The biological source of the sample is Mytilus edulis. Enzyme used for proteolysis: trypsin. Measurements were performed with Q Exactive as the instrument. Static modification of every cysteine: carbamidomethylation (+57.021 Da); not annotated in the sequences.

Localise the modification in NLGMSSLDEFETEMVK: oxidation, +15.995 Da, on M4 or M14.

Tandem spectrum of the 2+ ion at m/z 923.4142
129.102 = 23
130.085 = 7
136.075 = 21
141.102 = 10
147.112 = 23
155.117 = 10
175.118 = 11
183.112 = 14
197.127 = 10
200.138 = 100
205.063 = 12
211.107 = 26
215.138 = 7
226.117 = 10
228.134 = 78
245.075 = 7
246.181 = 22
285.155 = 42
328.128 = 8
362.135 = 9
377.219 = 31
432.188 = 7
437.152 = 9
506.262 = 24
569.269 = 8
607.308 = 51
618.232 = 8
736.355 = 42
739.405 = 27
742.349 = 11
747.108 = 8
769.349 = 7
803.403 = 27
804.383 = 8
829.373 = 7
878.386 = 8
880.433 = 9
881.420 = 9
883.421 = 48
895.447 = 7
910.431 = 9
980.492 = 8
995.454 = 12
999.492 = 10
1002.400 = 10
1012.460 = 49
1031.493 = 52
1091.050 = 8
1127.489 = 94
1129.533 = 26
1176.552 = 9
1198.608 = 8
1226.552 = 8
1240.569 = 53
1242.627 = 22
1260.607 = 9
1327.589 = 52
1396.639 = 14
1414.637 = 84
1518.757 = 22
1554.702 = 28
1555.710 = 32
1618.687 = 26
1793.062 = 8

The site of modification is M4; the peptide is NLGM[Oxidation]SSLDEFETEMVK. The evidence from y9 at 1127.489, y10 at 1240.569 and y12 at 1414.637 fits M4 and not M14.

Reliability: confident, 99%
Peak identities: 200.138 (a2); 1127.489 (y9); 1414.637 (y12); 228.134 (b2); 1240.569 (y10); 1327.589 (y11); 607.308 (y5); 1012.460 (y8); 883.421 (y7); 285.155 (b3); 736.355 (y6); 377.219 (y3); 211.107 (b2-NH3); 1618.687 (y14); 506.262 (y4); 147.112 (y1); 129.102 (y1-H2O); 246.181 (y2); 1396.639 (y12-H2O); 205.063 (internal GM[Oxidation]); 362.135 (internal TEM); 245.075 (internal DE); 432.188 (b4); 130.085 (y1-NH3)